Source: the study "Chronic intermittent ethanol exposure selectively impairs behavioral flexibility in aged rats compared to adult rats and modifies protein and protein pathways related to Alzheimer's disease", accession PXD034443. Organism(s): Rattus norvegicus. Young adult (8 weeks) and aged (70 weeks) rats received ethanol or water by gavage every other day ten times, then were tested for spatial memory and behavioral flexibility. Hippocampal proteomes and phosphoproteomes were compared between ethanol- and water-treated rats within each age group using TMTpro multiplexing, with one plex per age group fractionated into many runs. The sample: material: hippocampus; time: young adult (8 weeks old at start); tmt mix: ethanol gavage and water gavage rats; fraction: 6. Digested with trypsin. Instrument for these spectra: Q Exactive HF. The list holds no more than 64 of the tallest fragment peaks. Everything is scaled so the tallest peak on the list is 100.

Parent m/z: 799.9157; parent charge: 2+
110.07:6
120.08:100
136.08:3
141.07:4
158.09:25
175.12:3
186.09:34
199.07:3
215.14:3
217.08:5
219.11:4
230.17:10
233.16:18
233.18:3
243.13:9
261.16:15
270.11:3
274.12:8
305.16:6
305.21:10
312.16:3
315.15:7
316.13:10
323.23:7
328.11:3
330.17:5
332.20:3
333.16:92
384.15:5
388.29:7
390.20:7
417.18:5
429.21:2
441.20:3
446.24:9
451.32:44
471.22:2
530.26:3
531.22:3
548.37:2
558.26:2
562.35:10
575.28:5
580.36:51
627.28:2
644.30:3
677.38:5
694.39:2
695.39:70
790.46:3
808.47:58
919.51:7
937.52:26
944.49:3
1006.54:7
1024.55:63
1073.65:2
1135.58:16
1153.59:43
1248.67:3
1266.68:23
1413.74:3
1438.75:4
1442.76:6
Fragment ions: 451.32 is y1; 580.36 is y2; 695.39 is y3; 808.47 is y4; 937.52 is y5; 1024.55 is y6; 1153.59 is y7; 1266.68 is y8; 1413.74 is y9; 186.09 is b2; 333.16 is b3; 446.24 is b4; 575.28 is b5; 562.35 is y2-H2O; 677.38 is y3-H2O; 790.46 is y4-H2O; 919.51 is y5-H2O; 1006.54 is y6-H2O; 1135.58 is y7-H2O; 1248.67 is y8-H2O; 315.15 is b3-H2O; 316.13 is b3-NH3; 429.21 is b4-NH3; 558.26 is b5-NH3; 644.30 is b6-H2O; 158.09 is a2; 305.16 is a3; 199.07 is internal ES-H2O; 215.14 is internal LE-CO; 217.08 is internal ES; 219.11 is internal AF; 233.16 is internal FL-CO; 243.13 is internal LE; 261.16 is internal FL; 312.16 is internal LES-H2O; 330.17 is internal LES; 332.20 is internal AFL; 390.20 is internal FLE; 120.08 is imm(F); 305.21 is whole tag
Sequence: NAFLESELDEK[TMTpro]
Conf.: very high
Mods: a TMTpro tag on K11; Molecular formula: C64[13C]7H112N14[15N]2O25; Mass error: +0.5 ppm; Bonds covered: 9 of 10; Precursor neutral mass: 1597.817 Da; Order taken from the database: N1-A2